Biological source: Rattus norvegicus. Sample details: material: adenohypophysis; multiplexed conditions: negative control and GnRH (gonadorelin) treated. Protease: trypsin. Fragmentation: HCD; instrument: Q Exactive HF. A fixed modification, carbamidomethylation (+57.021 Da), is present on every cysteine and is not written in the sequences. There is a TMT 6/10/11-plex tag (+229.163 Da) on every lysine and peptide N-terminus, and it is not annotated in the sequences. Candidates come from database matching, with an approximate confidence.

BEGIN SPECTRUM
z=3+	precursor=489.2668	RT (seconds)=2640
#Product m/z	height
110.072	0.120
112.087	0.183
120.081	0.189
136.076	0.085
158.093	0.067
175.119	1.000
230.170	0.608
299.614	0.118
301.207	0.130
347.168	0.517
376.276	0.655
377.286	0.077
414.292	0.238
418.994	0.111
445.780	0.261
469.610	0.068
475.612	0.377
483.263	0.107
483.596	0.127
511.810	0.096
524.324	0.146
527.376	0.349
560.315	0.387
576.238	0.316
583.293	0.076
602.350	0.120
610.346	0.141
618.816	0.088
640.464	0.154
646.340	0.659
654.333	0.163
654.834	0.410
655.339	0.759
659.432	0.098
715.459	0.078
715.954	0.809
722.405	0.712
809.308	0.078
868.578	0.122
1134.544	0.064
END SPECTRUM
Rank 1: AILILDNDGDR + a sodium ion in place of a proton (+21.982 Da) (site open) 90%
Organism: Rattus norvegicus
Neutral mass: 1464.779 Da
Fragment matches:
- 175.119: y1
- 347.168: y3
- 576.238: y5
- 583.293: y10²⁺
- 301.207: b1
- 414.292: b2
- 527.376: b3
- 640.464: b4
- 158.093: y1-NH3
- 809.308: y7-NH3
- 483.263: precursor-H2O³⁺
- 483.596: precursor-NH3³⁺
- 112.087: imm. R-NH3
- 230.170: whole tag